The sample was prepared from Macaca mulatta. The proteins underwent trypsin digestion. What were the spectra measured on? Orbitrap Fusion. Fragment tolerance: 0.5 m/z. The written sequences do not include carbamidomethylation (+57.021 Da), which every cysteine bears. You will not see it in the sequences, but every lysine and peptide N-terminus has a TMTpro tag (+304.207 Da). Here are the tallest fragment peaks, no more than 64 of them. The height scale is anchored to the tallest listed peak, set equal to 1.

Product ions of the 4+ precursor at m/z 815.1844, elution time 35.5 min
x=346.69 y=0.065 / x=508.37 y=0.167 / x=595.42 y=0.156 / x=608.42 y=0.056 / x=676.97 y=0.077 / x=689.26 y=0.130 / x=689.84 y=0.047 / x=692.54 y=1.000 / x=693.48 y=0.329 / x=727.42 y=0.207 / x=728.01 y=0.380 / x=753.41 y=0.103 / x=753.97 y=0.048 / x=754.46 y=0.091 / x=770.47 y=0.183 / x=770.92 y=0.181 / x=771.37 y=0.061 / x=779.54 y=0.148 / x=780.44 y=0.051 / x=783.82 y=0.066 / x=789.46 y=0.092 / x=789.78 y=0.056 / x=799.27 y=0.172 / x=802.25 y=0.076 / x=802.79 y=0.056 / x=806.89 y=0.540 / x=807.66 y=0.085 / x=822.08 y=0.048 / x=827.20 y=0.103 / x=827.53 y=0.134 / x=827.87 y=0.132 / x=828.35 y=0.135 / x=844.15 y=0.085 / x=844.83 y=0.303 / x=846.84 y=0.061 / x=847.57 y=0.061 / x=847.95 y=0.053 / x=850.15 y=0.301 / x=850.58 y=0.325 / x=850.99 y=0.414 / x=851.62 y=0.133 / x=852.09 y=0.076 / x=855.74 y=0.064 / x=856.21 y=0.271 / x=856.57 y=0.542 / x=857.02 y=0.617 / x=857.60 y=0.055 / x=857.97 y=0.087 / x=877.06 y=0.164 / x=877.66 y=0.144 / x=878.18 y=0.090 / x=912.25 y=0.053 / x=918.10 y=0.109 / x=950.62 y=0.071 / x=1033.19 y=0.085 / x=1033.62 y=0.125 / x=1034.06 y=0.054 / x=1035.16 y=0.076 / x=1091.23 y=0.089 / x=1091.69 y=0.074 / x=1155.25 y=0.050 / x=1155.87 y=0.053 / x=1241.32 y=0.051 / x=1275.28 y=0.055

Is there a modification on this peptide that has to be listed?
No, nothing to report.

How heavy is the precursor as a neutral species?
3256.708 Da, found by subtracting 1.00728 from the m/z and multiplying the difference by 4.

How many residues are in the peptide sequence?
Length: 23 residues.

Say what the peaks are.
mz,ion
508.37,y2+ +GK
595.42,y3+ +S
692.54,y4+ +P
346.69,y4++
779.54,y5+ +S
950.62,y7+ +GN
753.41,y12++
608.42,b6++
676.97,b7++ +H
877.06,b11++
1033.19,b14++ +PSQ
689.26,b14+++
770.47,b16+++ +DQ
789.46,b17+++ +G
827.53,b18+++ +N
856.57,b19+++ +S
727.42,y18+++ or b15+++
693.48,y4+ M+1
780.44,y5+ M+1

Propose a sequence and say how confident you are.
KGGQVHHGTQNPSQDQGNSPSGK
Assignment confidence: 0.99
Lower-ranked matches: -

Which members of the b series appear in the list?
b6, b7, b11, b14, b16, b17, b18 and b19.